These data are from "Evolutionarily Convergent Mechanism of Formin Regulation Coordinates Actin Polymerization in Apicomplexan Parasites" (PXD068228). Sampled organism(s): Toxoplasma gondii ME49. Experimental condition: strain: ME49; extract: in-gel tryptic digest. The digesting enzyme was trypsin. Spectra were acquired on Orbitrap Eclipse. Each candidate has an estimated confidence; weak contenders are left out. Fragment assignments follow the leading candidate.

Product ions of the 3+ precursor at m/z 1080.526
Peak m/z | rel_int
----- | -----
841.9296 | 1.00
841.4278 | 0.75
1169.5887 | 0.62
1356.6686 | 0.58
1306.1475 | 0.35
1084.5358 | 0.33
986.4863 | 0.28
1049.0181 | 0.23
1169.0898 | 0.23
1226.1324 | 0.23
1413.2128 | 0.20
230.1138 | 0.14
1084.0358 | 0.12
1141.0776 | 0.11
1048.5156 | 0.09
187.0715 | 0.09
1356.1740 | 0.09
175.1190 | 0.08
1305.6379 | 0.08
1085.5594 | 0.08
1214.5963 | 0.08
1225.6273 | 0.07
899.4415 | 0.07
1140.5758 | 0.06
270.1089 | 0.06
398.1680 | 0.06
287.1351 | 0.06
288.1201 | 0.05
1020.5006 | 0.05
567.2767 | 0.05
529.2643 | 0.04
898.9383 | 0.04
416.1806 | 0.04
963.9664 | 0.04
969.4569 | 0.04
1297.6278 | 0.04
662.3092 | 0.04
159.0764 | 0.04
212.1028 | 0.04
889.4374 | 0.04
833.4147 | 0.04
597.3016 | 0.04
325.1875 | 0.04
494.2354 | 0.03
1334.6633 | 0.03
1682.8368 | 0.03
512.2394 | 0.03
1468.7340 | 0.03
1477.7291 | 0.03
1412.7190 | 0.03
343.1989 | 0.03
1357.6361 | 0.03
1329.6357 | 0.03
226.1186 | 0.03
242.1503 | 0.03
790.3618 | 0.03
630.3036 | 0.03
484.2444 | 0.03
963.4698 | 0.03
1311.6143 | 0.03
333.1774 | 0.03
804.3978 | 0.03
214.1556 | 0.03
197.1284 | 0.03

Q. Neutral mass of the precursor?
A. 3238.556 Da, found by subtracting 1.00728 from the m/z and multiplying the difference by 3.

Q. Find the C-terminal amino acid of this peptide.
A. Arginine (R)

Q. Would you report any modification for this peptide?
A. Yes, this peptide carries carbamidomethylation on C7 and carbamidomethylation on C28.

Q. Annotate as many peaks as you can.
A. {"175.1190": "y1", "662.3092": "y5", "889.4374": "y8", "986.4863": "y9", "1085.5594": "y10", "1214.5963": "y11", "1329.6357": "y12", "841.4278": "y15 2+", "898.9383": "y16 2+", "963.4698": "y17 2+", "1048.5156": "y19 2+", "1084.0358": "y20 2+", "1140.5758": "y21 2+", "1169.0898": "y22 2+", "1225.6273": "y23 2+", "1305.6379": "y24 2+", "1356.1740": "y25 2+", "1412.7190": "y26 2+", "187.0715": "b2", "288.1201": "b3", "416.1806": "b4", "529.2643": "b5", "630.3036": "b6", "969.4569": "y9-NH3", "1311.6143": "y12-H2O", "270.1089": "b3-H2O", "398.1680": "b4-H2O", "512.2394": "b5-NH3", "1297.6278": "b13-NH3", "159.0764": "a2", "226.1186": "int PGA", "242.1503": "int GIA", "325.1875": "int VPGA", "343.1989": "int TQL", "597.3016": "int PVRDE", "841.9296": "y15 2+ iso1", "899.4415": "y16 2+ iso1", "963.9664": "y17 2+ iso1", "1141.0776": "y21 2+ iso1", "1169.5887": "y22 2+ iso1"}

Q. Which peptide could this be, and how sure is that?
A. GETQLTC(+57.02)LGIAGIEDPVRDEVPGAVAQC(+57.02)QR
Match probability: 90%
Lower-ranked matches: n/a

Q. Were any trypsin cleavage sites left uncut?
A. 1 missed: after R18.

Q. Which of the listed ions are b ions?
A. b2, b3, b4, b5 and b6.